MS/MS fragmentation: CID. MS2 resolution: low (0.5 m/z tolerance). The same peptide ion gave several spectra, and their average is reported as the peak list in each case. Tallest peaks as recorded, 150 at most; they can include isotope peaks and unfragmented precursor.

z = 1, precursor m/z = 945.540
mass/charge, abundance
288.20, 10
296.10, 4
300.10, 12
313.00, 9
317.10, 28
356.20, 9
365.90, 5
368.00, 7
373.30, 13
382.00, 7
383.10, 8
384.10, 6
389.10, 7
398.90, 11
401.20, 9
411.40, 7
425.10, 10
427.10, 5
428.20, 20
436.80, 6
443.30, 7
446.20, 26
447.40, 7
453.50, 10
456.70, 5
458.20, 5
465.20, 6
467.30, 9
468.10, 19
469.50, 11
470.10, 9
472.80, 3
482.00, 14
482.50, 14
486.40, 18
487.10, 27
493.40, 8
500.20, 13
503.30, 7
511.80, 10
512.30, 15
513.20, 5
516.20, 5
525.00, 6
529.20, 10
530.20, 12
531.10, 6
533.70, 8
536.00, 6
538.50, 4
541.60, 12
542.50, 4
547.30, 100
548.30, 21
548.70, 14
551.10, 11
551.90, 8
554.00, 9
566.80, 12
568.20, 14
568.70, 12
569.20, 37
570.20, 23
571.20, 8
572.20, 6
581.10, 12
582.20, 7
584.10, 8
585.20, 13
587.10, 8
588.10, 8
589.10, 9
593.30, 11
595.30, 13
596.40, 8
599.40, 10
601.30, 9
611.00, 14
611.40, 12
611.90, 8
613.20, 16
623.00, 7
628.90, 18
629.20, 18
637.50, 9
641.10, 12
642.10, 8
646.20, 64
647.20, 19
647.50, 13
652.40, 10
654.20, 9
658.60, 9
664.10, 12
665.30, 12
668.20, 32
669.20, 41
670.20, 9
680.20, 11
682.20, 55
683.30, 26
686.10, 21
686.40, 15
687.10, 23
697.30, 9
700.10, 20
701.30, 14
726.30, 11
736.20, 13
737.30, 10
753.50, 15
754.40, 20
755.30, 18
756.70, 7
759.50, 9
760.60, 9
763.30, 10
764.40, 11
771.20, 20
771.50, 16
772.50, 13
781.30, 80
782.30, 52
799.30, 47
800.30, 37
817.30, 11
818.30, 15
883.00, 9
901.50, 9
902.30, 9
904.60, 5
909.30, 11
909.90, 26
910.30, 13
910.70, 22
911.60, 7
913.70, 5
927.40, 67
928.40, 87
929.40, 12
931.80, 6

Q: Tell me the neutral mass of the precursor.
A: (m/z − 1.00728) × 1 = 944.533 Da.

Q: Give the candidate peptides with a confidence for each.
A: WLVTEGLK
Reliability: confident
Competing matches: none in contention

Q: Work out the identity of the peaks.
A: 300.10 = b2 or y3-17, 317.10 = y3, 446.20 = y4, 447.40 = y4 13C, 500.20 = b4, 547.30 = y5, 548.30 = y5 13C, 629.20 = b5, 646.20 = y6, 647.20 = y6 13C, 668.20 = b6-18, 781.30 = b7-18, 782.30 = b7-18 13C, 799.30 = b7, 927.40 = prec-18, 928.40 = prec-17